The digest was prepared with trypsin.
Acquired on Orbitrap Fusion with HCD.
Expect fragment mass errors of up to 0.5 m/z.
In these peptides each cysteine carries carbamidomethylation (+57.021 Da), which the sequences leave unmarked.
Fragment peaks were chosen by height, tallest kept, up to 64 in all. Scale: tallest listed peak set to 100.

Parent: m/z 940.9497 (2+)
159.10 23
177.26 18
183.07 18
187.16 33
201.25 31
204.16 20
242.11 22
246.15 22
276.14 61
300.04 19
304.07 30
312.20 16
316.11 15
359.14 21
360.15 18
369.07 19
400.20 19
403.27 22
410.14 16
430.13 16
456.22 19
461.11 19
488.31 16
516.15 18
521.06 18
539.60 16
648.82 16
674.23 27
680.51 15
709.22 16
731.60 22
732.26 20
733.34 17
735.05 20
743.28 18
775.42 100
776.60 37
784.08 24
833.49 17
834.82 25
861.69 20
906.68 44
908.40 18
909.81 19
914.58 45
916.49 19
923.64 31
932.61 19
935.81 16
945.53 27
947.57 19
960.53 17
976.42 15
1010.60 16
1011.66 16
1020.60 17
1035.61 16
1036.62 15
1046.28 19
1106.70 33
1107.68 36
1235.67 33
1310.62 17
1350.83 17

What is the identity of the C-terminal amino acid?
R = arginine.

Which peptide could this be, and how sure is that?
1. SVEAEMQAEMPTAFIAR - 99%

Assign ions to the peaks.
a2+	159.10
b2+	187.16
y2+	246.15
b3+	316.11
y3+ or a4+	359.14
a5+ or y4-H2O+	488.31
b5+	516.15
b7+ or y7+	775.42
y8+	906.68
y9+	1035.61
y10+	1106.70

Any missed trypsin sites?
None present.